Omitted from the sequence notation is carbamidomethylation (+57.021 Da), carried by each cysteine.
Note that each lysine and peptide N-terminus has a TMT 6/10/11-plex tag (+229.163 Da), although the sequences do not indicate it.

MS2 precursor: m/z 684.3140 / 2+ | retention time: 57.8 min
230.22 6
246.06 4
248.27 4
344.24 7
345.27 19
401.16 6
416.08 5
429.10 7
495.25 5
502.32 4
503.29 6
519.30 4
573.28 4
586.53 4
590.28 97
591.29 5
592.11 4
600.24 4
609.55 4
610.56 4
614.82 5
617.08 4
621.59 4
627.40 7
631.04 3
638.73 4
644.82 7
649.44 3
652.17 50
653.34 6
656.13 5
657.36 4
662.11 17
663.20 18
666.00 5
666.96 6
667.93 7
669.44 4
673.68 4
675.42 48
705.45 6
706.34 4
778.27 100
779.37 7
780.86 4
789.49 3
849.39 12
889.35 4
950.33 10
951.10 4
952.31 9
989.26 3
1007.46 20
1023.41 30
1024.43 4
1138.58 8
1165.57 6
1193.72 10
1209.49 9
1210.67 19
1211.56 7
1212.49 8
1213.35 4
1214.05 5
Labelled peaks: 778.27: b5, 590.28: y5, 675.42: prec-H2O++, 1023.41: y9, 1007.46: b8, 345.27: b1, 663.20: b4, 849.39: b6, 950.33: b7, 1193.72: b9, 952.31: y8, 779.37: b5 isotope, 401.16: y3-NH3, 503.29: b3, 705.45: y6, 591.29: y5 isotope, 416.08: b2, 573.28: y5-NH3, 1024.43: y9 isotope, 519.30: y4, 502.32: y4-NH3, 706.34: y6 isotope, 989.26: b8-H2O
Top hit: DASCDATGWR
Confidence: 99%
Lower-ranked matches: none in contention
Modifications: only the fixed ones | Formula: C53[13C]4H87N16[15N]O20S | Calculated monoisotopic mass: 1366.6139 Da | Backbone bonds with an ion: 9 of 9 | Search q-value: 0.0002 | From protein: Intraflagellar transport protein 57 (PAPYR_6447, A0ABQ8UKD1) | Residues: 285-294 | Species: Paratrimastix pyriformis | Stretches of unproven order: none

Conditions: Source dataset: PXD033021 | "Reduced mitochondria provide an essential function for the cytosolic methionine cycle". The biological material was derived from Paratrimastix pyriformis. The sample: material: cells; tmt channels: differential centrifugation subcellular fractions (LOPIT). Proteolysis was carried out with trypsin. Peptides were fragmented with CID and the spectra were recorded on Orbitrap Fusion. MS2 resolution: low (0.5 m/z tolerance).